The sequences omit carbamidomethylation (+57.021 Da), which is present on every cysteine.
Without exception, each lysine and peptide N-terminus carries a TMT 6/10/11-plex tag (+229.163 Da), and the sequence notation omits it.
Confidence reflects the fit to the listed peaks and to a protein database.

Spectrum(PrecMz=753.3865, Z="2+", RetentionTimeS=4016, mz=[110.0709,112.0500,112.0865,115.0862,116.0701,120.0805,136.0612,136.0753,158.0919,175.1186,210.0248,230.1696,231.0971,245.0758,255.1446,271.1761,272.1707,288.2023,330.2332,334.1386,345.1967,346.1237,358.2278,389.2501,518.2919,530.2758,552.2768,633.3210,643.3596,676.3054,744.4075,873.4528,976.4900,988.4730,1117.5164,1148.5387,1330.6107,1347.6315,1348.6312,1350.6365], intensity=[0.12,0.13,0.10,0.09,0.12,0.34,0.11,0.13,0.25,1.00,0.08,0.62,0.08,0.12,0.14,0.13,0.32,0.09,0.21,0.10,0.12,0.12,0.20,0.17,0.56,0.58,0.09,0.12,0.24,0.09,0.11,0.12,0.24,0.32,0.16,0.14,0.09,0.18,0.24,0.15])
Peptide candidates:
1) QGDITEDETIR, 99%
Chemical formula: C59[13C]4H105N16[15N]O25
Theoretical neutral mass: 1504.7572 Da
Precursor error: +0.8 ppm
Matched intensity: 68%
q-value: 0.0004
Order taken from the database: G2-D3
What each peak is:
y1: 175.1186
whole tag: 230.1696
b3: 530.2758
y4: 518.2919
b7: 988.4730
y1-NH3: 158.0919
b4: 643.3596
y8: 976.4900
a1: 330.2332
b1: 358.2278
y3: 389.2501
b8: 1117.5164
y10: 1148.5387
y2-NH3: 271.1761
internal-TED: 346.1237
internal-ED: 245.0758
b6: 873.4528
y5: 633.3210
b5: 744.4075
imm. R-NH3: 112.0865
y2: 288.2023
internal-TE: 231.0971

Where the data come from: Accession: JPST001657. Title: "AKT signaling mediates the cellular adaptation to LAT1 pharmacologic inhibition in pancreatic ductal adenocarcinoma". The specimen is from Homo sapiens. Sample details: strain: MIA PaCa-2; material: cells. Protein cleavage by trypsin. Spectrometer: Q Exactive.